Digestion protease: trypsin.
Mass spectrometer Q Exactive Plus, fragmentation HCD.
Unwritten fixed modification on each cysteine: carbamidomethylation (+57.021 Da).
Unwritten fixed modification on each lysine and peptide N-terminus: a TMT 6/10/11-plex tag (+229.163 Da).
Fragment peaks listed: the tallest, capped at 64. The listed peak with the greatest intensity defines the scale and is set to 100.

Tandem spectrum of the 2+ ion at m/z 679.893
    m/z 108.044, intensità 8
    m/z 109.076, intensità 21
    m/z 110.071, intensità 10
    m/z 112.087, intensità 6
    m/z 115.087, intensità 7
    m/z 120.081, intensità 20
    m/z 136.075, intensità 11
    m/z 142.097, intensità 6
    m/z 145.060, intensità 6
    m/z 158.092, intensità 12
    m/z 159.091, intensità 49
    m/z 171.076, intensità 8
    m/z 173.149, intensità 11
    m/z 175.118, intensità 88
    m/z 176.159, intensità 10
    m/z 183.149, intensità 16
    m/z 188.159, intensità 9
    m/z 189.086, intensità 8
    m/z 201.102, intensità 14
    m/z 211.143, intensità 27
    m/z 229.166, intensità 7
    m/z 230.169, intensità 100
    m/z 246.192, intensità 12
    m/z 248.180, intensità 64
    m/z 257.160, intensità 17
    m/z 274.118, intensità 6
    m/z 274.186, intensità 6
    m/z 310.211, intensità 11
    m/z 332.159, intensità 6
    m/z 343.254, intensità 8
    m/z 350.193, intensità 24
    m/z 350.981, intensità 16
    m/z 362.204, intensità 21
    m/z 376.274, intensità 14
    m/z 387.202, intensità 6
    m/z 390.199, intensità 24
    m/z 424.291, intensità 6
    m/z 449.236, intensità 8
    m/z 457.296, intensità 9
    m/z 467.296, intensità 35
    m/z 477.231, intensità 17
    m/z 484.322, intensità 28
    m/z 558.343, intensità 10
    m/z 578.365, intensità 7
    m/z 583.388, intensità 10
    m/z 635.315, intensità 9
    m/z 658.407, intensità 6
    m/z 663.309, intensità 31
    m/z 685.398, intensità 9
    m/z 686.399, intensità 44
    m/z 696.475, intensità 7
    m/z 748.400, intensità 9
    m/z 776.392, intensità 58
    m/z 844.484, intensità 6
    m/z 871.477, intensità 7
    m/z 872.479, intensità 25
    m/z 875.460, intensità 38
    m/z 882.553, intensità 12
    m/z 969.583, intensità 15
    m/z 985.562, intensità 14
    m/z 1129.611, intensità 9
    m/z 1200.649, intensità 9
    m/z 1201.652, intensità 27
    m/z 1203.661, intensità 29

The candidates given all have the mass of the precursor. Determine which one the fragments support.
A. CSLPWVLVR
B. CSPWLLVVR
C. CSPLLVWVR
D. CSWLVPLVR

D
The number of matched b and y ions is 6 for A, 6 for B, 6 for C and 12 for D.

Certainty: firm, 99%
Fragment matches:
  175.12 y1 +R
  274.19 y2 +V
  484.32 y4 +PL
  583.39 y5 +V
  696.48 y6 +L
  882.55 y7 +W
  969.58 y8 +S
  390.20 b1 +C
  477.23 b2 +S
  663.31 b3 +W
  776.39 b4 +L
  875.46 b5 +V
  158.09 y1-NH3
  257.16 y2-NH3
  467.30 y4-NH3
  362.20 a1
  449.24 a2
  635.32 a3
  748.40 a4
  183.15 PL-CO internal
  211.14 PL internal
  274.12 SW internal
  310.21 LVP internal
  387.20 SWL internal
  112.09 imm(R-NH3)
  159.09 imm(W)
  230.17 cleaved tag